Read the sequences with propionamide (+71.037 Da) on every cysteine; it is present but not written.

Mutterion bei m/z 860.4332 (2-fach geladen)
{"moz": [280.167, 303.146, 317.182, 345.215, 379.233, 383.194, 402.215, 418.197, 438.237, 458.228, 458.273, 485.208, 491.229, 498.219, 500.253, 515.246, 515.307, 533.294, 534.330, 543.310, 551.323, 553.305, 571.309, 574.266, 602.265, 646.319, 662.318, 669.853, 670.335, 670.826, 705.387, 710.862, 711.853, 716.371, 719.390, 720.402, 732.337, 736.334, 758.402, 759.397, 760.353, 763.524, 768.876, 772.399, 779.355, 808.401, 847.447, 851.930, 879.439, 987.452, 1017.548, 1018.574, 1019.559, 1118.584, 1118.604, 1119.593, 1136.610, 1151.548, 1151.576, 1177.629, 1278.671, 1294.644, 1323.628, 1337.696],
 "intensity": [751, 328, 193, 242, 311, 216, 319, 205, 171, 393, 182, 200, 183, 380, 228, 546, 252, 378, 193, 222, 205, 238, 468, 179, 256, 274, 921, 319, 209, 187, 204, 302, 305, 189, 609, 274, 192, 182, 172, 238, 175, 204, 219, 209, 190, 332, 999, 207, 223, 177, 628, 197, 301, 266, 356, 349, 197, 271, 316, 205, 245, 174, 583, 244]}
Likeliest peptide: LADQCTGLQGFLVFH - 0.99
Modifications: only the fixed ones; Chemical formula: C78H118N20O22S; Calculated mass: 1718.8450 Da; Precursor mass error: +4.0 ppm; Explained intensity: 23%; Observed mass: 1718.852 Da; Stretches of unproven order: L1-D3, Q4-C5, G7-L8, G10-F11, F14-H15
Peak labels: 303.146 [y2 +FH], 402.215 [y3 +V], 515.307 [y4 +L], 719.390 [y6 +GF], 847.447 [y7 +Q], 1017.548 [y9 +GL], 1118.604 [y10 +T], 710.862 [y12++ +QC], 602.265 [b5], 574.266 [a5], 851.930 [prec-NH3++]

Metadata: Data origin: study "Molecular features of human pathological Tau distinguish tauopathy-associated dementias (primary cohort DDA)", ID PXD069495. Sample organism: Homo sapiens. The sample was digested using trypsin. Spectra from timsTOF Pro.